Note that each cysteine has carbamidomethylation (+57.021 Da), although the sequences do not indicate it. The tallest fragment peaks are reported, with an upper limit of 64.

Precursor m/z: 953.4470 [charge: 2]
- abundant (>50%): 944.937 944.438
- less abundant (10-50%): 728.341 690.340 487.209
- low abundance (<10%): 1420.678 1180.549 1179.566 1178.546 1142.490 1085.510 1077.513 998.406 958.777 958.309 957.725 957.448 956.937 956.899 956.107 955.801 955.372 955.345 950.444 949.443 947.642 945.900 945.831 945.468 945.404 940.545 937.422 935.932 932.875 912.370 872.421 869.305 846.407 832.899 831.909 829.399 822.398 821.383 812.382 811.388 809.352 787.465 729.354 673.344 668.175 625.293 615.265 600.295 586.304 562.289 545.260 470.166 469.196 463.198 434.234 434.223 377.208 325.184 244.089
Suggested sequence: QDKDQLTQQMQQGTTR
Match confidence: 99%
Modified residues: none | Formula: C75H128N26O30S | Calculated mass: 1904.9010 Da | Mass error: -11.3 ppm | Intensity explained: 65% | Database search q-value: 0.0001 | Order taken from the database: Q1-D2, K3-D4, T14-R16
Explained peaks:
y3 377.208
y4 434.234
y5 562.289
y6 690.340
y7 821.383
y8 949.443
y9 1077.513
y10 1178.546
y14++ 831.909
b2 244.089
b4 487.209
b5 615.265
b6 728.341
b7 829.399
b8 957.448
b9 1085.510
y5-NH3 545.260
b4-H2O 469.196
b7-H2O 811.388
b7-NH3 812.382
precursor-H2O++ 944.438
precursor-NH3++ 944.937

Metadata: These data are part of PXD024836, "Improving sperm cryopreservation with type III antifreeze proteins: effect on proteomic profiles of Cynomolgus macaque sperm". Recorded for this sample: organism: Macaca fascicularis; material: sperm. The protease used was trypsin. What were the spectra measured on? timsTOF Pro.